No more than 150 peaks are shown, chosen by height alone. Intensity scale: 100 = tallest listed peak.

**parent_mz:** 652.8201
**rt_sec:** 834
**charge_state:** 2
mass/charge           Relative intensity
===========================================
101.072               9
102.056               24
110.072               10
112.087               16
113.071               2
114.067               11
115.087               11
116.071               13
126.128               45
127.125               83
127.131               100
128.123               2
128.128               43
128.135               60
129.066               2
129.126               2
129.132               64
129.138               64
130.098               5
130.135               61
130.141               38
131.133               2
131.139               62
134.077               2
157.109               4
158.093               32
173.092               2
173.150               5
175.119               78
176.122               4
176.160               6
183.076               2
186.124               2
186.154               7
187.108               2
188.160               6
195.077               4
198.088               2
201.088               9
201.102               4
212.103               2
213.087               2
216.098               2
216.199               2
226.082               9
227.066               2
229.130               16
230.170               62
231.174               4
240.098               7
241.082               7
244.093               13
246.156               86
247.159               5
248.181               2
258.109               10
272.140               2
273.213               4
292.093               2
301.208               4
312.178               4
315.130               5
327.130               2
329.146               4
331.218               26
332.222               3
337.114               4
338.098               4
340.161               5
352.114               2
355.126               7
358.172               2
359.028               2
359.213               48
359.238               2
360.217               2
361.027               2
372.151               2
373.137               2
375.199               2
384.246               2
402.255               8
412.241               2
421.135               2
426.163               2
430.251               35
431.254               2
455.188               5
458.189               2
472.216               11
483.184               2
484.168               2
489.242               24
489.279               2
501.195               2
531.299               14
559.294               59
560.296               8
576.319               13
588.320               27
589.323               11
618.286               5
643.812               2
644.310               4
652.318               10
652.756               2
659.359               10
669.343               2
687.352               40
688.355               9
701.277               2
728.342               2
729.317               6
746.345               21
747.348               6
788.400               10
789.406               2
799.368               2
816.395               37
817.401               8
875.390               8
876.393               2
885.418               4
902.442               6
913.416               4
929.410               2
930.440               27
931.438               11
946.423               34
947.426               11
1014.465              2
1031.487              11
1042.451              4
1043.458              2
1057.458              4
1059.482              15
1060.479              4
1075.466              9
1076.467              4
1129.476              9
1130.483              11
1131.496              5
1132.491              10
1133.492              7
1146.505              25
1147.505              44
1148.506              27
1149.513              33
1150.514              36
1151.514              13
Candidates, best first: {"(tmt)-EAEQENEAR": "99%"}
Mods: a TMT 6/10/11-plex tag on the N-terminus | Bonds covered: 8 of 8 | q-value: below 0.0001 | Protein match: Formin-like protein 3 (Fmnl3, Q6ZPF4) | Residues: 927-935 | Stretches of unproven order: none
Annotation: 101.072 is Q immonium; 102.056 is E immonium; 112.087 is R-NH3 immonium; 126.128 is tag reporter; 127.125 is tag reporter; 127.131 is tag reporter; 128.123 is tag reporter; 128.128 is tag reporter; 128.135 is tag reporter; 129.126 is tag reporter; 129.132 is tag reporter; 129.138 is tag reporter; 130.135 is tag reporter; 130.141 is tag reporter; 131.133 is tag reporter; 131.139 is tag reporter; 157.109 is y1-H2O; 158.093 is y1-NH3; 173.092 is AE-CO internal; 175.119 is y1; 176.122 is y1 iso1; 183.076 is AE-H2O internal; 201.088 is AE internal; 216.098 is EN-CO internal; 226.082 is EN-H2O internal; 229.130 is y2-NH3; 230.170 is intact tag; 231.174 is intact tag iso1; 240.098 is EQ-H2O internal; 244.093 is EN internal; 246.156 is y2; 247.159 is y2 iso1; 258.109 is EQ internal; 315.130 is NEA internal; 329.146 is AEQ internal; 331.218 is a1; 332.222 is a1 iso1; 355.126 is ENE-H2O internal; 358.172 is y3-NH3; 359.213 is b1; 360.217 is b1 iso1; 372.151 is QEN internal; 373.137 is ENE internal; 375.199 is y3; 402.255 is a2; 412.241 is b2-H2O; 430.251 is b2; 431.254 is b2 iso1; 458.189 is AEQE internal; 472.216 is y4-NH3; 489.242 is y4; 501.195 is EQEN internal; 531.299 is a3; 559.294 is b3; 560.296 is b3 iso1; 618.286 is y5; 643.812 is precursor-H2O^2+; 644.310 is precursor-NH3^2+; 659.359 is a4; 669.343 is b4-H2O; 687.352 is b4; 688.355 is b4 iso1; 729.317 is y6-NH3; 746.345 is y6; 747.348 is y6 iso1; 788.400 is a5; 789.406 is a5 iso1; 799.368 is b5-NH3; 816.395 is b5; 817.401 is b5 iso1; 875.390 is y7; 876.393 is y7 iso1; 902.442 is a6; 913.416 is b6-NH3; 930.440 is b6; 931.438 is b6 iso1; 946.423 is y8; 947.426 is y8 iso1; 1031.487 is a7; 1042.451 is b7-NH3; 1043.458 is b7-NH3 iso1; 1059.482 is b7; 1060.479 is b7 iso1

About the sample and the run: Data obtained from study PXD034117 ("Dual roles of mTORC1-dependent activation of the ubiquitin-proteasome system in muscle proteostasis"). Sample origin: Mus musculus. Experimental condition: material: skeletal muscle. Peptides were generated by digestion with trypsin. Measurements were performed with Q Exactive HF as the instrument.